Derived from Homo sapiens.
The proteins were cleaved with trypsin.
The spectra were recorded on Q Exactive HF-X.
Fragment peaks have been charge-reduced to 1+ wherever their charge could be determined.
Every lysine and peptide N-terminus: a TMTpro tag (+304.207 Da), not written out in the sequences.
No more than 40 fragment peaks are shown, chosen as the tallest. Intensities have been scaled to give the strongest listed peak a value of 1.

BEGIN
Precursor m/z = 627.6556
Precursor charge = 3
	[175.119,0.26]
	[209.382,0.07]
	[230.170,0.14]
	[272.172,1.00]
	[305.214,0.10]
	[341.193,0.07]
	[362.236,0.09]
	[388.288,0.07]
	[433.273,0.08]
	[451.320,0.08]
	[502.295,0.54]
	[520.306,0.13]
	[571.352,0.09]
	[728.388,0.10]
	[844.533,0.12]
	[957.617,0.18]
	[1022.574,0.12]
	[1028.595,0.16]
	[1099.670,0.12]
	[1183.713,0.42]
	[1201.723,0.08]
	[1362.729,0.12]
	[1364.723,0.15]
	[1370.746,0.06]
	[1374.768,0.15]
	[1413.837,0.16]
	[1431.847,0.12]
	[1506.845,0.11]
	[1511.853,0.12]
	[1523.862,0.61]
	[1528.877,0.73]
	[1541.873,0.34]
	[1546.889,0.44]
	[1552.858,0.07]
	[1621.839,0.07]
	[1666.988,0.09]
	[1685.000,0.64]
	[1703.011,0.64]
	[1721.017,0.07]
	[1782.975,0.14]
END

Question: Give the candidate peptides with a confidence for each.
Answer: GAS[Phospho]PELAKS[Phospho]PR
Match probability: 99%

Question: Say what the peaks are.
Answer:
175.119  y(1)
272.172  y(2)
305.214  intact tag
341.193  y(3)-98
362.236  b(1)
433.273  b(2)
502.295  b(3)-98
728.388  b(5)-98
844.533  y(5)-98
957.617  y(6)-98
1183.713  y(8)-98

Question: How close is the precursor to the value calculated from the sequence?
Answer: Compared with the calculated m/z (627.6558), the error amounts to -0.3 ppm.

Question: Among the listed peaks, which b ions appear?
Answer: b1 and b2.

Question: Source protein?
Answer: Actin filament-associated protein 1-like 1 (AFAP1L1, Q8TED9), residues 96 to 106.